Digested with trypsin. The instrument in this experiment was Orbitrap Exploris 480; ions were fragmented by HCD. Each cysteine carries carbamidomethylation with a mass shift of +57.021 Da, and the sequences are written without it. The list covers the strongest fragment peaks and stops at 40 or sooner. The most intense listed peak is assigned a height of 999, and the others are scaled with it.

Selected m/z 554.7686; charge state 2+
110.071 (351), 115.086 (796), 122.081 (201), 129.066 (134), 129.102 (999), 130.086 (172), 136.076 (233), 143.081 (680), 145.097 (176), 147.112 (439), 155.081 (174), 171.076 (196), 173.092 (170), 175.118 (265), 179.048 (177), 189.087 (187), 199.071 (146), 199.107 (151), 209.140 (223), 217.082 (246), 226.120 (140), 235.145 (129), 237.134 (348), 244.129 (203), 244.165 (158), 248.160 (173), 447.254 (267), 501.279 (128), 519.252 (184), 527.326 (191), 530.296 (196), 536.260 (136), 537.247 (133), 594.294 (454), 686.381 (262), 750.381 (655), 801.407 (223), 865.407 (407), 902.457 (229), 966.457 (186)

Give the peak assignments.
y1 +K at 147.112, y2 +T at 248.160, y4 +AQ at 447.254, y5 +M[+15.9949] at 594.294, y7 +GV at 750.381, y8 +D at 865.407, y9 +T at 966.457, y10++ +A at 519.252, b2 +AA at 143.081, b3 +T at 244.129, y1-H2O at 129.102, y1-NH3 at 130.086, y5-CH4SO at 530.296, y7-CH4SO at 686.381, y8-CH4SO at 801.407, y9-CH4SO at 902.457, b3-H2O at 226.120, a2 at 115.086, int. AT-CO at 145.097, int. AT-H2O at 155.081, int. AT at 173.092, int. TD-CO at 189.087, int. TD-H2O at 199.071, int. TD at 217.082

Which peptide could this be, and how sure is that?
- AATDGVM[+15.9949]AQTK: almost certain, 99%

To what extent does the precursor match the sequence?
Using the theoretical m/z of 554.7688, one obtains an error of -0.3 ppm.

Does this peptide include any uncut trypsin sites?
Missed sites: 0.